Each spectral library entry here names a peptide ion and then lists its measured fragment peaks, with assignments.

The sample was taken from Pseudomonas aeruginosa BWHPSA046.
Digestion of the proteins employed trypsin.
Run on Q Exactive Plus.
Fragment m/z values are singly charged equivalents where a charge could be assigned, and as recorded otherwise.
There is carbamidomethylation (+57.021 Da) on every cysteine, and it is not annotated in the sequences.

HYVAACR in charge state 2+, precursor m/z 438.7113
BEGIN PEAKS
110.072 1.00 imm H
576.293 0.75 y5
874.455 0.62
739.357 0.60 y6
273.134 0.35 a2
301.131 0.32 b2
477.225 0.21 y4
175.119 0.17 y1
86.097 0.15
129.102 0.15
70.066 0.14
344.936 0.13
84.082 0.12
344.892 0.12
70.183 0.10
731.947 0.09
300.996 0.08
138.067 0.07
382.188 0.07 b3-H2O
362.947 0.06
618.972 0.06
428.786 0.06
368.016 0.06
74.061 0.06
132.502 0.05
126.002 0.05
73.711 0.05
144.044 0.05
148.981 0.05
78.004 0.05
END PEAKS
Est. probability: 0.95